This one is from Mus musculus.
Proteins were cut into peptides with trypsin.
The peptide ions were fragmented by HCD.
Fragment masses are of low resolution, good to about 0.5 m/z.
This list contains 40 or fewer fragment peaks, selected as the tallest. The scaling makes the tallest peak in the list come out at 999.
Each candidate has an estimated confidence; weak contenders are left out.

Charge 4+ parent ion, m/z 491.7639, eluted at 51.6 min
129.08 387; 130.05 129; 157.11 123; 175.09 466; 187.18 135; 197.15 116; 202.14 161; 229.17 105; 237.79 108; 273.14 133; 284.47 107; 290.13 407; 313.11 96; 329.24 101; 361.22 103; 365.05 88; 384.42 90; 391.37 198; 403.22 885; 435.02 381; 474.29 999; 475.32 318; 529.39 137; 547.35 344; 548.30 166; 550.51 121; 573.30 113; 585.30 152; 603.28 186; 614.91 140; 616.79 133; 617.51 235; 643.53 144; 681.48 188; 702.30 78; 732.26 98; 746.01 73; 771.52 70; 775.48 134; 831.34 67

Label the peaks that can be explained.
- 175.09: y(1)+ +R
- 290.13: y(2)+ +D
- 403.22: y(3)+ +L
- 202.14: y(3)++
- 474.29: y(4)+ +A
- 237.79: y(4)++
- 603.28: y(5)+ +E
- 732.26: y(6)+ +E
- 313.11: b(3)+ +KIA
- 547.35: b(5)+ +SF
- 775.48: b(7)+ +LD
- 616.79: b(11)++
- 681.48: b(12)++ +E
- 746.01: b(13)++ +E
- 273.14: y(2)-NH3+
- 585.30: y(5)-H2O+
- 529.39: b(5)-H2O+
- 550.51: b(10)-H2O++
- 157.11: y(1)-H2O+ or b(3)++
- 475.32: y(4)+ isotope
- 548.30: b(5)+ isotope

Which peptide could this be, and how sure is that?
KIASFLDKTLDEEALDR
Confidence in the match: 99%

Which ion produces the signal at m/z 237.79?
m/z 237.79 corresponds to y(4)++, i.e. the last 4 residues (ALDR), charge 2+.

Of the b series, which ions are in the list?
b3, b5, b7, b11, b12 and b13.

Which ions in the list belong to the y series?
y1, y2, y3, y4, y5 and y6.

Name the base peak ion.
The annotation at m/z 474.29 is y(4)+, which stands for the last 4 residues (ALDR), charge 1+.